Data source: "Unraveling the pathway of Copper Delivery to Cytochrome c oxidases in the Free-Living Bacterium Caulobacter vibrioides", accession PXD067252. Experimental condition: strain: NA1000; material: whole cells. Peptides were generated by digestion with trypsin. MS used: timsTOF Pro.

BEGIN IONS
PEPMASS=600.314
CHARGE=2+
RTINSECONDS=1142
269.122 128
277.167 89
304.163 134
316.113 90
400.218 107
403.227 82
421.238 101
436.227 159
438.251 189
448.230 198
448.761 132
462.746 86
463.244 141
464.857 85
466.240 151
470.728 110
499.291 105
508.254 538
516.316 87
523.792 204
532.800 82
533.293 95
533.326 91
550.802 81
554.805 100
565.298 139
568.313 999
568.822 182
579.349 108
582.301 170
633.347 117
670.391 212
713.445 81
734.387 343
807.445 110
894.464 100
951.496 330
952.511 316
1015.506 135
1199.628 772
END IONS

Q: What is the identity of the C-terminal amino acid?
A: Arginine, i.e. R.

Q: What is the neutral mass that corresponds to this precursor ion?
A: 1198.613 Da = 2 × (m/z − 1.00728).

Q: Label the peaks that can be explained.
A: 304.163 y2 +ER, 516.316 y4 +VI, 734.387 y6 +AM[+15.9949], 436.227 y7(2+) +H, 1015.506 y9 +GS, 508.254 y9(2+), 466.240 b5, 400.218 y3-NH3, 499.291 y4-NH3, 670.391 y6-CH4SO, 807.445 y7-CH4SO, 448.230 b5-H2O, 568.313 p-CH4SO(2+), 1199.628 p

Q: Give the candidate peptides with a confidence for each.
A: ALGSHAM[+15.9949]VIER
P(correct): 99%
Other contenders: none found

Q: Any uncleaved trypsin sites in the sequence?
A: There are none.

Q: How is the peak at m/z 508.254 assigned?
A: At m/z 508.254 the ion is y9(2+), which denotes the last 9 residues (GSHAMVIER), charge 2+.

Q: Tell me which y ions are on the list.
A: y2, y4, y6, y7 and y9.

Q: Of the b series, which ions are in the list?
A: b5.